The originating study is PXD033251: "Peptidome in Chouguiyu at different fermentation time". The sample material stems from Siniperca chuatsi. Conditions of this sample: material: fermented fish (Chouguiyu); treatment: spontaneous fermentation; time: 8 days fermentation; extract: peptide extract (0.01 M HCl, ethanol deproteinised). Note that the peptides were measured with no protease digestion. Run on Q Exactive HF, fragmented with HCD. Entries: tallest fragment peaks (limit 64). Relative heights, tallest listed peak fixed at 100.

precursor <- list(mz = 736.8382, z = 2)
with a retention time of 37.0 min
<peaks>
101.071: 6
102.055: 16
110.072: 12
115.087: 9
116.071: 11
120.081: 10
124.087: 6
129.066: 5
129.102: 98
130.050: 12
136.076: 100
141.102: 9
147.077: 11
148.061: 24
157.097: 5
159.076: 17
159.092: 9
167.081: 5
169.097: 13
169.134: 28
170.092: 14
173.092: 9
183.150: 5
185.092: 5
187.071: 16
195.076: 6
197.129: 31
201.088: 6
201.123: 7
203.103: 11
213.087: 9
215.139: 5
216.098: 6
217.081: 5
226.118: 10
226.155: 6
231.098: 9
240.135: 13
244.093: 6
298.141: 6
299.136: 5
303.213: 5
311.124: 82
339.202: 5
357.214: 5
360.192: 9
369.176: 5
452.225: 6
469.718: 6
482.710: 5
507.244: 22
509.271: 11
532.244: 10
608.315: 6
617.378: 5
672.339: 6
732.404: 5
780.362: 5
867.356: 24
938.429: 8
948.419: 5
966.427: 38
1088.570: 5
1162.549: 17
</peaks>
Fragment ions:
- internal AG-CO, 101.071
- Imm-E, 102.055
- Imm-H, 110.072
- internal AG, 129.066
- internal GV-CO, 129.102
- y1-H2O, 130.050
- Imm-Y, 136.076
- y1, 148.061
- internal GV, 157.097
- a2, 159.076
- internal VP-CO, 169.134
- b2, 187.071
- internal VP, 197.129
- internal VT, 201.123
- a3, 216.098
- b3, 244.093
- y2, 311.124
- internal PVY, 360.192
- internal VTHN, 452.225
- y4, 507.244
- b11++, 532.244
- b9, 867.356
- a10, 938.429
- b10-H2O, 948.419
- b10, 966.427
- b12, 1162.549
Sequence: DAGDGVTHNVPVYE
Reliability: very strong, 99%
Mass error: +2.7 ppm
Share of listed intensity explained: 69%
Bond coverage: 7 of 13
Source protein: Skeletal muscle alpha-actin (Q6TKP3)
Neutral mass: 1471.662 Da